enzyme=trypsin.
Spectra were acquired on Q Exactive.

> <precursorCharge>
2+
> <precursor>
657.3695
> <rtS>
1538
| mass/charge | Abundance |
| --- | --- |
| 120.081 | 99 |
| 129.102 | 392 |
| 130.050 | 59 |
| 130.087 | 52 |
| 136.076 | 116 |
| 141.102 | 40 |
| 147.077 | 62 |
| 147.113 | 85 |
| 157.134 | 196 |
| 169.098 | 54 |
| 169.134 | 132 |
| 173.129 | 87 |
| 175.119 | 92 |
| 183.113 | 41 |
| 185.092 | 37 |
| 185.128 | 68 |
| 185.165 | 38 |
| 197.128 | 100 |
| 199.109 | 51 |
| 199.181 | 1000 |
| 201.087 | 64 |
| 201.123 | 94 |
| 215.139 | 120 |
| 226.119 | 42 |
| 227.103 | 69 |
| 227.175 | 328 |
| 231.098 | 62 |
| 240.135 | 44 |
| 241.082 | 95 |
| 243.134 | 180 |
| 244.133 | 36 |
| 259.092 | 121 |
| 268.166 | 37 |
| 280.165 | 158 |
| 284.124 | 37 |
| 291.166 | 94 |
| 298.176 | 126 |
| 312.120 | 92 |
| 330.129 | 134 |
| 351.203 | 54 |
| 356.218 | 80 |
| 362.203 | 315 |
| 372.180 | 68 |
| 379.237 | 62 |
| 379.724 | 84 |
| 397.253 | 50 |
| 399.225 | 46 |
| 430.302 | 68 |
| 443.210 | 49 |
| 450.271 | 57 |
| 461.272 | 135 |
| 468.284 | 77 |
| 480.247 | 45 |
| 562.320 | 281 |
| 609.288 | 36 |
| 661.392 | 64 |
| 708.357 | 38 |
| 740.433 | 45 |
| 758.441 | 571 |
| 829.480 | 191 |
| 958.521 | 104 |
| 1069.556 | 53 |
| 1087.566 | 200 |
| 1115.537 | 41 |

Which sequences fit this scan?
IIEEAPVTVAGSK - 99%

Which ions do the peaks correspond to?
129.102 → y1-H2O+
130.087 → y1-NH3+
141.102 → int. AP-CO
147.113 → y1+
169.098 → int. AP
169.134 → int. PV-CO
173.129 → int. VT-CO
183.113 → int. VT-H2O
197.128 → int. PV
199.181 → a2+
201.087 → int. EA
201.123 → int. VT
215.139 → int. IE-CO
227.175 → b2+
231.098 → int. EE-CO
241.082 → int. EE-H2O
243.134 → int. IE
259.092 → int. EE
268.166 → int. APV
280.165 → int. PVT-H2O
291.166 → y3+
298.176 → int. PVT
312.120 → int. EEA-H2O
330.129 → int. EEA
356.218 → b3+
362.203 → y4+
372.180 → int. IEE
379.724 → y8++
461.272 → y5+
468.284 → int. PVTVA
562.320 → y6+
661.392 → y7+
740.433 → y8-H2O+
758.441 → y8+
829.480 → y9+
958.521 → y10+
1069.556 → y11-H2O+
1087.566 → y11+